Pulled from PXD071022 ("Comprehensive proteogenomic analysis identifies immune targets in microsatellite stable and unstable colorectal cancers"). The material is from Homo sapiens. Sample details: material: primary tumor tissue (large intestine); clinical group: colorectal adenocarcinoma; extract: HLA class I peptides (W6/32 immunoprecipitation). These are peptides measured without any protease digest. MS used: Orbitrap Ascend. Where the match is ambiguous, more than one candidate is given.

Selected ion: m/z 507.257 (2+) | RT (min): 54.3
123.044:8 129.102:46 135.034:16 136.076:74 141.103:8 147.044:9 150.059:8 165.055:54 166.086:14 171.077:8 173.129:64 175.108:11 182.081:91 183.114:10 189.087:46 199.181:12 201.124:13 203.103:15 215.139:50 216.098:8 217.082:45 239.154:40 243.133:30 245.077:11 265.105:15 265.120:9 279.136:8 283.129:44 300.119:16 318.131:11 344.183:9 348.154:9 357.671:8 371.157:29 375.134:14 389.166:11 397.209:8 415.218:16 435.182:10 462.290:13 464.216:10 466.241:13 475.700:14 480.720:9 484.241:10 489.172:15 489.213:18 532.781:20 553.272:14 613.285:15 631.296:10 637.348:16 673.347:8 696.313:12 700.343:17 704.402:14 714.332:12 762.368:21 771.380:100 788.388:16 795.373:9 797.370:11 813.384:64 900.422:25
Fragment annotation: 182.081 -> y1 +Y | 466.241 -> y3 +QR | 553.272 -> y4 +S | 700.343 -> y5 +F | 771.380 -> y6 +A | 900.422 -> y7 +E | 243.133 -> b2 +IE | 215.139 -> a2 | 348.154 -> internal EAF | 136.076 -> Y immonium
Likeliest peptide: IEAFSQRY
Probability: 99%
Mods: none
Molecular formula: C46H68N12O14
Matched intensity: 30%
Backbone bonds with an ion: 6 of 7